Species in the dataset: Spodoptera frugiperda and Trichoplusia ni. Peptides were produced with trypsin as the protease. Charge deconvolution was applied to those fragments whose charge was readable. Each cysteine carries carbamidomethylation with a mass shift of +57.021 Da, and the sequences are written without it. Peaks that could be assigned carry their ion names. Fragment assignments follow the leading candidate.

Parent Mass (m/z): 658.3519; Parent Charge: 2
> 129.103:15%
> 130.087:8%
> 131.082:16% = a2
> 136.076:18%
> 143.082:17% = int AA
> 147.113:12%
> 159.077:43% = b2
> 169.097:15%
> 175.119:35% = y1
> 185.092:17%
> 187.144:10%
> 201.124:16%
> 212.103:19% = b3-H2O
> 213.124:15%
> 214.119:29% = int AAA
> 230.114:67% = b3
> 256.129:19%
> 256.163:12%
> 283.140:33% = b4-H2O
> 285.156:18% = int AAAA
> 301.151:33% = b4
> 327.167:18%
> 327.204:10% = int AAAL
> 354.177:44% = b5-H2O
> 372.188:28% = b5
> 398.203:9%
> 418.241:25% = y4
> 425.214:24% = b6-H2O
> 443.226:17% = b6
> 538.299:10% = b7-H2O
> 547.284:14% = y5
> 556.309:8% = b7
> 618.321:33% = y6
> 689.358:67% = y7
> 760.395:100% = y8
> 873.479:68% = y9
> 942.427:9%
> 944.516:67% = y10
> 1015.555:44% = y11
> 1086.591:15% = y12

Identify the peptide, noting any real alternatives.
SAAAAALAAAETAAR, probability 0.99

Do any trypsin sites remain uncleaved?
No.

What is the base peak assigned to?
mz=760.395; ion=y8; description=the last 8 residues (AAAETAAR), charge 1+

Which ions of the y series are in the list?
y1, y4, y5, y6, y7, y8, y9, y10, y11 and y12.